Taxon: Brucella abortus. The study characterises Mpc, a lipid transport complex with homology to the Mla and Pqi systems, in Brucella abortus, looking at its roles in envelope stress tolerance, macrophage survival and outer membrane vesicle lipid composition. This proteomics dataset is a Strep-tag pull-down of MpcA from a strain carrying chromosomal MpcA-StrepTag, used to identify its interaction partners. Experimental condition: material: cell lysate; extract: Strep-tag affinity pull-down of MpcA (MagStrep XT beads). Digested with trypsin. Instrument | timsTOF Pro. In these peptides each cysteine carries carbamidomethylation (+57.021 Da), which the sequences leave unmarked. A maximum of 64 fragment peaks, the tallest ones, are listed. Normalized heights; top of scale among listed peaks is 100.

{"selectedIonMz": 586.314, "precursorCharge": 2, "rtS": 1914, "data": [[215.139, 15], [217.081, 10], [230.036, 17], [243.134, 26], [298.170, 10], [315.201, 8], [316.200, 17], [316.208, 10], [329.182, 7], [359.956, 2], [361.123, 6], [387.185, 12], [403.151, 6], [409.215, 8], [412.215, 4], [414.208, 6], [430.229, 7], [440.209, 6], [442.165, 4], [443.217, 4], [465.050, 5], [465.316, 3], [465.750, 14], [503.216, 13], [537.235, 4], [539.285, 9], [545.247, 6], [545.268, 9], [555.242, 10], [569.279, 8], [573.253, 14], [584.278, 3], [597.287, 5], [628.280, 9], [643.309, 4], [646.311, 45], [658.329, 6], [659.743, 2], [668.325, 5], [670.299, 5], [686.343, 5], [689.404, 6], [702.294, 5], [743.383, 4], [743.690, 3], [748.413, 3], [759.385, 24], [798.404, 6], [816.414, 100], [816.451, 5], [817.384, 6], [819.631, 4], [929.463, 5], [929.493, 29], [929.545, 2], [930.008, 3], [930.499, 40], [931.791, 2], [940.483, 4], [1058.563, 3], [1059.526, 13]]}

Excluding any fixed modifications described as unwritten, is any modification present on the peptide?
No, nothing to report.

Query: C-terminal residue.
Lysine [K].

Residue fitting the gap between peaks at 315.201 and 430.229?
With a residue mass of 115.027, aspartate (D) matches the gap of 115.028.

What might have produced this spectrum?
{"LEIGLTDDAPK": "99%"}

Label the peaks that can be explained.
816.414 is y(8); 646.311 is y(6); 929.493 is y(9); 243.134 is b(2); 759.385 is y(7); 215.139 is a(2); 387.185 is internal GLTD; 217.081 is internal TD; 315.201 is y(3); 430.229 is y(4); 545.247 is y(5); 798.404 is y(8)-H2O; 412.215 is y(4)-H2O

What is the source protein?
DNA polymerase III subunit gamma/tau (dnaX, Q57FY0), residues 496 to 506.